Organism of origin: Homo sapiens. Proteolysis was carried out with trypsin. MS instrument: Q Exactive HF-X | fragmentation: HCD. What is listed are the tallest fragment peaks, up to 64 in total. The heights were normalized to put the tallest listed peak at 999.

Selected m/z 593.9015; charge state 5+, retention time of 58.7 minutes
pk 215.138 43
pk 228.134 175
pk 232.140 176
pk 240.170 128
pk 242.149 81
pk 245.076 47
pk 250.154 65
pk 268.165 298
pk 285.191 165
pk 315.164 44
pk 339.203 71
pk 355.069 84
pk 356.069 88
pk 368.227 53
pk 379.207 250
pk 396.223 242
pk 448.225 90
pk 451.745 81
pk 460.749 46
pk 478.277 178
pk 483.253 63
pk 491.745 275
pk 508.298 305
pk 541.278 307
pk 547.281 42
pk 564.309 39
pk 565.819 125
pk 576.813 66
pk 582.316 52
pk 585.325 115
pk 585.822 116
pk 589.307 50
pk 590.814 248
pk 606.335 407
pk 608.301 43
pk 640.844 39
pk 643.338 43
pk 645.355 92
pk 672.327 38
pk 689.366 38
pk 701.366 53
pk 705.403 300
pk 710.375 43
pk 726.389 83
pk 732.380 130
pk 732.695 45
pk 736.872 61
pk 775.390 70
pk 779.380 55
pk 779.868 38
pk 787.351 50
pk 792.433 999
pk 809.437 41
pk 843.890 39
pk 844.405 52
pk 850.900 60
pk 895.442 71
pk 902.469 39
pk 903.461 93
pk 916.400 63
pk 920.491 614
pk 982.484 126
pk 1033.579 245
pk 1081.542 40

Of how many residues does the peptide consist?
A total of 26 residues.

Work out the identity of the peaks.
y4: 508.298
y5 +H: 645.355
y6 +S: 732.380
y7 +Y: 895.442
y7++: 448.225
y8 +S: 982.484
y8++: 491.745
y9 +V: 1081.542
y9++: 541.278
y10++ +V: 590.814
y15+++: 589.307
b2 +NL: 228.134
b3 +S: 315.164
b6 +SQL: 643.338
b14++: 779.380
b15++ +E: 843.890

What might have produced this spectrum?
* NLSSQLQTGRDLEDEVVVSYSHPHVR [99%]
Probably mixed in: GPLQSVQVFGR (2+, m/z 594.33): y2 232.140, b3 268.165, y3 379.207, b4 396.223, y4 478.277, b5 483.253, y5 606.335, y6 705.403, b7 710.375, y7 792.433, y8 920.491, y9 1033.579